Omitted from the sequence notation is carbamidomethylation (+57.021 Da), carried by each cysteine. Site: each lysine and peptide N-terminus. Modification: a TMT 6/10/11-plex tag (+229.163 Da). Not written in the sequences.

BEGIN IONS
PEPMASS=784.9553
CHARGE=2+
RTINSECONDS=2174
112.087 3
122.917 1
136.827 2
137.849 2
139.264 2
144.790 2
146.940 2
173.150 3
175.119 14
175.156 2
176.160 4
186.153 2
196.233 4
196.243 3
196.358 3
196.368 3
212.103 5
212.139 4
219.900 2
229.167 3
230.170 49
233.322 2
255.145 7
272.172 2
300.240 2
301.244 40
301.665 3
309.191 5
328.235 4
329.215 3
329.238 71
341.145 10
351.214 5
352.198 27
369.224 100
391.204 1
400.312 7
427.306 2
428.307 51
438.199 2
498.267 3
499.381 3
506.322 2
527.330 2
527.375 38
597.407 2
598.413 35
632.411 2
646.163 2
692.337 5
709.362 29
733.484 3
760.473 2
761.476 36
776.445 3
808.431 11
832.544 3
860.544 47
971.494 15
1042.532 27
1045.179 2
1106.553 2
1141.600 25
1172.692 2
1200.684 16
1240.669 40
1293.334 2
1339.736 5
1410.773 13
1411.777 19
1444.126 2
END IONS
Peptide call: VVVAYVPNEPPR [very strong]
Modified residues: only the fixed ones
Formula: C70[13C]4H118N17[15N]O19
Bond coverage: 10 of 11
Protein: Dissimilatory-type sulfite reductase subunit beta (dsrB, A0A6P1ZKV4)
Order taken from the database: P7-N8
Annotation:
y_1: 175.119
y_2: 272.172
y_3: 369.224
y_4: 498.267
y_6: 709.362
y_7: 808.431
y_8: 971.494
y_9: 1042.532
y_10: 1141.600
y_11: 1240.669
b_1: 329.238
b_2: 428.307
b_3: 527.375
b_4: 598.413
b_5: 761.476
b_6: 860.544
b_9: 1200.684
y_2-NH3: 255.145
y_3-H2O: 351.214
y_3-NH3: 352.198
y_6-NH3: 692.337
a_1: 301.244
a_2: 400.312
a_3: 499.381
a_5: 733.484
a_6: 832.544
a_9: 1172.692
p-NH3++: 776.445
internal-PN: 212.103
internal-PNE: 341.145
internal-PNEP: 438.199
immonium R-NH3: 112.087
cleaved tag: 230.170

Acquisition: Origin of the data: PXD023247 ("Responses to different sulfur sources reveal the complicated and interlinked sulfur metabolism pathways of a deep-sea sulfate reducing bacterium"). This one is from Oceanidesulfovibrio marinus. Digestion of the proteins employed trypsin. Instrument = Q Exactive Plus; fragmentation = HCD.